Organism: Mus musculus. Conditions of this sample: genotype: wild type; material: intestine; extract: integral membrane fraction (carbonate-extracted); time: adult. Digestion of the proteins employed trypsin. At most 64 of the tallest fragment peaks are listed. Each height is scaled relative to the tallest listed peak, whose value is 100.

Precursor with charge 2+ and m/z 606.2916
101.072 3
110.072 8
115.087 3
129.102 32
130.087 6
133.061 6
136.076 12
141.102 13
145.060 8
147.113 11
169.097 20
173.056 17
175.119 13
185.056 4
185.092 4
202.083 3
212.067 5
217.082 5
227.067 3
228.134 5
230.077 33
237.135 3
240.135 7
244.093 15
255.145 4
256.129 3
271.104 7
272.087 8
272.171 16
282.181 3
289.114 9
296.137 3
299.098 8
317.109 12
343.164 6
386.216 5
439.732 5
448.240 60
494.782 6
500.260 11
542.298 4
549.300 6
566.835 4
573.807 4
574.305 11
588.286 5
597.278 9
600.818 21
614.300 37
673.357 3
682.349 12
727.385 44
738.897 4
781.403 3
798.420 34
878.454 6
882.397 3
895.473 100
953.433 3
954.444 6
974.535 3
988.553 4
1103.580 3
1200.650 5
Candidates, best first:
1) N(+0.98)GGSPALNNNPR [99%]
Modified residues: deamidation on N1
Chemical formula: C48H78N18O19
Theoretical neutral mass: 1210.5691 Da
Bond coverage: 10 of 11
From protein: Phospholipid phosphatase 3 (Plpp3, Q99JY8)
Protein positions: 16-27
Order taken from the database: N1-G2
Assigned peaks: y1 175.119, y2 272.171, y3 386.216, y4 500.260, y5 614.300, y6 727.385, y7 798.420, y8 895.473, y8(2+) 448.240, b2 173.056, b3 230.077, b4 317.109, y2-NH3 255.145, y8-NH3 878.454, y8-NH3(2+) 439.732, b3-H2O 212.067, b4-H2O 299.098, a2 145.060, a3 202.083, a4 289.114, int. PA-CO 141.102, int. PA 169.097, int. SP 185.092, int. LN 228.134, int. SPA 256.129, int. PAL 282.181